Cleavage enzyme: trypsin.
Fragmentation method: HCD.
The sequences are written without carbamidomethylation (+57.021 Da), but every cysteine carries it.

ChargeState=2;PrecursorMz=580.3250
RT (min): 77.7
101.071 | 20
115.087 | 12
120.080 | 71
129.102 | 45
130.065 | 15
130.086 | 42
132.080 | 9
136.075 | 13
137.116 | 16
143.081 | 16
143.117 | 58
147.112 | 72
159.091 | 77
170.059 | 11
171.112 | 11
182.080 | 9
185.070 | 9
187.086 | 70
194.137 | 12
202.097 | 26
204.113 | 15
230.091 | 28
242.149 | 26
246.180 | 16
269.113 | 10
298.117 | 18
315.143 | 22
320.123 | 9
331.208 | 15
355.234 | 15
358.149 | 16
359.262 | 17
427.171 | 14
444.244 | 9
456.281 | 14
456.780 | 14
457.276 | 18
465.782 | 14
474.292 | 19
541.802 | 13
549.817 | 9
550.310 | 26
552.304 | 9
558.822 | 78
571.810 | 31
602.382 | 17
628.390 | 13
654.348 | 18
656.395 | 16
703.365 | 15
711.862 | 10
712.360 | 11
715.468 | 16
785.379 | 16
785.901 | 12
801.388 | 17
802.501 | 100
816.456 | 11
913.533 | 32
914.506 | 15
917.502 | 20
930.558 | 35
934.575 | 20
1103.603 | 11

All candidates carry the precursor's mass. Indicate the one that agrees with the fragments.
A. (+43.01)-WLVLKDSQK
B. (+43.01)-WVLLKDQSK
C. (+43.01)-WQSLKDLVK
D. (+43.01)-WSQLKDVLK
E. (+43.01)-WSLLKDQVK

(+43.01)-WQSLKDLVK, option C.

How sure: almost certain, 99%
Fragment matches: y1 = 147.112, y2 = 246.180, y3 = 359.262, y4 = 474.292, y5 = 602.382, y6 = 715.468, y7 = 802.501, y8 = 930.558, y8++ = 465.782, b1 = 230.091, b2 = 358.149, b6 = 801.388, y1-H2O = 129.102, y1-NH3 = 130.086, y4-H2O = 456.281, y8-NH3 = 913.533, y8-H2O++ = 456.780, b3-H2O = 427.171, a1 = 202.097, parent-NH3++ = 571.810, internal SLKD = 444.244, internal QSLK = 457.276, Imm-Q = 101.071, Imm-W = 159.091